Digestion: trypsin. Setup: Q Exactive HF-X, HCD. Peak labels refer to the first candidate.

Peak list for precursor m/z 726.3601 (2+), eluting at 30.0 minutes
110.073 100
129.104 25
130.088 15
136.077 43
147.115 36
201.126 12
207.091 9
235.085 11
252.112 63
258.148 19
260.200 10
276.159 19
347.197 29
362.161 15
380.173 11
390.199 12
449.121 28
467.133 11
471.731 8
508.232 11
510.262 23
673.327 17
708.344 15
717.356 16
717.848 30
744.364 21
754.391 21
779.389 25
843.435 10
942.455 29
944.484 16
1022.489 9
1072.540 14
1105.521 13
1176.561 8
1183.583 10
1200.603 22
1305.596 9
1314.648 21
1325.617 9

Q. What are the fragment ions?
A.
immonium H 110.073
b2 252.112
immonium Y 136.077
y1 147.115
p-NH3^2+ 717.848
y3 347.197
b8 942.455
y1-H2O 129.104
b7 779.389
y4 510.262
y10 1200.603
y11 1314.648
y6 744.364
y2-H2O 258.148
y2 276.159
y5 673.327
p-H2O^2+ 717.356
y8 944.484
b3-H2O 362.161
y1-NH3 130.088
y9 1072.540
b9 1105.521
internal TV 201.126
b7^2+ 390.199
b3 380.173
b4 508.232
b2-NH3 235.085
y7 843.435
y10-NH3 1183.583
b11 1305.596
b10 1176.561
b8^2+ 471.731

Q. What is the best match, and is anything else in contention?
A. HNQQTVAYYAEK
Confidence: 0.99

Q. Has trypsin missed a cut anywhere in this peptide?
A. It has none.

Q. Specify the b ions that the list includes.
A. b2, b3, b4, b7, b8, b9, b10 and b11.